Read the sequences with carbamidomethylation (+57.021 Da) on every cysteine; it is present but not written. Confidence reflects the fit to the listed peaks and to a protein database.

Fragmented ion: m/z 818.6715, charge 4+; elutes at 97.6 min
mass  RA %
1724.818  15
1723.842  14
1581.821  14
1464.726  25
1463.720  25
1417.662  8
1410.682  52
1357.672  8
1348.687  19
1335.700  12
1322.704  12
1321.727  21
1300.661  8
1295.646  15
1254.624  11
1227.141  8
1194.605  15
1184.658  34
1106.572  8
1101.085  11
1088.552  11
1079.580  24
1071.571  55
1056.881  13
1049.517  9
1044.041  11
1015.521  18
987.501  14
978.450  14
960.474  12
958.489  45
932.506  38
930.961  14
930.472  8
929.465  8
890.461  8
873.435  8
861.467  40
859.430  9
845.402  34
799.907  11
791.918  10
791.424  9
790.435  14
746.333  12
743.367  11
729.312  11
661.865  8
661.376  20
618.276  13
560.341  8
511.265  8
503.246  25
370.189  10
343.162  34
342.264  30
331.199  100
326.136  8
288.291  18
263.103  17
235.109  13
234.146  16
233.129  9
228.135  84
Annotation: 228.135 = b2, 234.146 = y2, 235.109 = internal DF-CO, 263.103 = internal DF, 326.136 = b3-NH3, 331.199 = y3, 343.162 = b3, 503.246 = y5, 511.265 = internal PYHL, 618.276 = y6, 729.312 = y7-NH3, 746.333 = y7, 791.424 = y14^2, 845.402 = y8, 890.461 = y22^3, 958.489 = y9, 1015.521 = y25^3, 1071.571 = y10, 1184.658 = y11, 1321.727 = y12, 1581.821 = y14
Candidate: NLDFLEMWRPFLQPYHLIIVQDGDPSK (high)
Modified residues: none; Theoretical neutral mass: 3270.6536 Da; Bonds covered: 14 of 26; Observed mass: 3270.657 Da

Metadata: Apoplastic fluid or o-chlorophenol-extracted culture medium proteins (or gel pieces) reduced with TCEP, alkylated, Lys-C/trypsin digested, C18 desalted; flagellin digests extracted without trypsin. Nano-LC C18, Q Exactive DDA, HCD top10. Recorded for this sample: organism: Arabidopsis thaliana; strain: Columbia; material: submerged culture medium; genotype: wild type; medium: B5 liquid medium with 1% sucrose; extract: Lys-C/trypsin digest. The enzyme used for digestion was trypsin. MS instrument: Q Exactive | fragmentation: HCD.